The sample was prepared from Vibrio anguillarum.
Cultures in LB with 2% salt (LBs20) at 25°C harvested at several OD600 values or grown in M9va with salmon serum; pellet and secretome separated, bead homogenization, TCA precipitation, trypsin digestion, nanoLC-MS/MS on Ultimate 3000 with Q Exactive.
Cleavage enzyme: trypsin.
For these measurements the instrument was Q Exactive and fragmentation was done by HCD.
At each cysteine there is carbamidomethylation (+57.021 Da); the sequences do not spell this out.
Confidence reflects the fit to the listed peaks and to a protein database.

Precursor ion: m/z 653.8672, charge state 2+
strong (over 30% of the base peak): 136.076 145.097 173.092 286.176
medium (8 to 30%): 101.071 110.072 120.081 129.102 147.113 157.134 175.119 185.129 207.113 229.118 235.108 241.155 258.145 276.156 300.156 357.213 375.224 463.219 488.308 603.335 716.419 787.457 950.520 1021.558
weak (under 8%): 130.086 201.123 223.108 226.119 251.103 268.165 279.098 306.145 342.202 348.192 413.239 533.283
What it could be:
#1 TALAYAIDLVEK (99%)
Molecular formula: C60H99N13O19
Calculated monoisotopic mass: 1305.7180 Da
Mass error: +1.4 ppm
Bonds covered: 10 of 11
Protein: 4-hydroxythreonine-4-phosphate dehydrogenase (pdxA, A0A289G983)
Species: Vibrio anguillarum
Ion assignments:
mz,ion
147.113,y1+
276.156,y2+
375.224,y3+
488.308,y4+
603.335,y5+
716.419,y6+
787.457,y7+
950.520,y8+
1021.558,y9+
173.092,b2+
286.176,b3+
357.213,b4+
129.102,y1-H2O+
130.086,y1-NH3+
258.145,y2-H2O+
268.165,b3-H2O+
145.097,a2+
157.134,int AL-CO
185.129,int AL
201.123,int ID-CO
207.113,int AY-CO
229.118,int ID
235.108,int AY
300.156,int AID
306.145,int AYA
342.202,int IDL
348.192,int LAY
413.239,int AIDL
463.219,int YAID
136.076,immonium Y